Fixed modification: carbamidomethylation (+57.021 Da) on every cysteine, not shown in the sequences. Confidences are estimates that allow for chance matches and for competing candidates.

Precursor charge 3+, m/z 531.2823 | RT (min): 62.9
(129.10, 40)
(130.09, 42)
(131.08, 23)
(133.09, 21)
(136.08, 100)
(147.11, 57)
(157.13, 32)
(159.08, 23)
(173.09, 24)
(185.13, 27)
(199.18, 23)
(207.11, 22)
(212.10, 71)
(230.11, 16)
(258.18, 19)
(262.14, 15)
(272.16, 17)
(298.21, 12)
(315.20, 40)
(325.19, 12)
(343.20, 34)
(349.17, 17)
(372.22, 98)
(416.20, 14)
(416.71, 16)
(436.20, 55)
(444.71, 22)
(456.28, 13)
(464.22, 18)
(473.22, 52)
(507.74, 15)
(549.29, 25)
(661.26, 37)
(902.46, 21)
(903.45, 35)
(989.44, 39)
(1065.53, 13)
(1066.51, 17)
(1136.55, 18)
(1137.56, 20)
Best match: ASALIAYGNS(-18.01)LISSDK (confidence 0.85)
PTMs: dehydration on S10
Elemental formula: C70H114N18O24
Theoretical neutral mass: 1590.8253 Da
Intensity explained: 61%
Backbone bonds with an ion: 11 of 15
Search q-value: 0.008
Observed mass: 1590.825 Da
Order taken from the database: A1-S2, G8-L11
What each peak is:
(129.10, 40) y1-H2O
(130.09, 42) y1-NH3
(131.08, 23) a2
(133.09, 21) unassigned
(136.08, 100) imm Y
(147.11, 57) y1
(157.13, 32) internal AL-CO
(159.08, 23) b2
(173.09, 24) unassigned
(185.13, 27) internal AL
(199.18, 23) unassigned
(207.11, 22) unassigned
(212.10, 71) b3-H2O
(230.11, 16) b3
(258.18, 19) unassigned
(262.14, 15) y2
(272.16, 17) internal SAL
(298.21, 12) internal ALI
(315.20, 40) a4
(325.19, 12) b4-H2O
(343.20, 34) b4
(349.17, 17) y3
(372.22, 98) unassigned
(416.20, 14) unassigned
(416.71, 16) unassigned
(436.20, 55) y4
(444.71, 22) unassigned
(456.28, 13) b5
(464.22, 18) unassigned
(473.22, 52) unassigned
(507.74, 15) unassigned
(549.29, 25) y5
(661.26, 37) unassigned
(902.46, 21) y9
(903.45, 35) unassigned
(989.44, 39) unassigned
(1065.53, 13) y10
(1066.51, 17) unassigned
(1136.55, 18) y11
(1137.56, 20) y11+i

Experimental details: The study covers Lathyrus oleraceus and Aspergillus oryzae RIB40. The study asks how spore inoculum size affects solid-state fermentation of whole yellow pea by Aspergillus oryzae, grown for 7 days. Aqueous extracts of colonized peas from different inoculum sizes were compared by secretome proteomics, alongside enzyme assays, colonization, biomass loss and sporulation. Experimental condition: material: aqueous extract of colonized pea; time: 7 days; medium: whole yellow pea (solid-state fermentation). The proteins had been digested by trypsin. Data acquired on Orbitrap Exploris 480.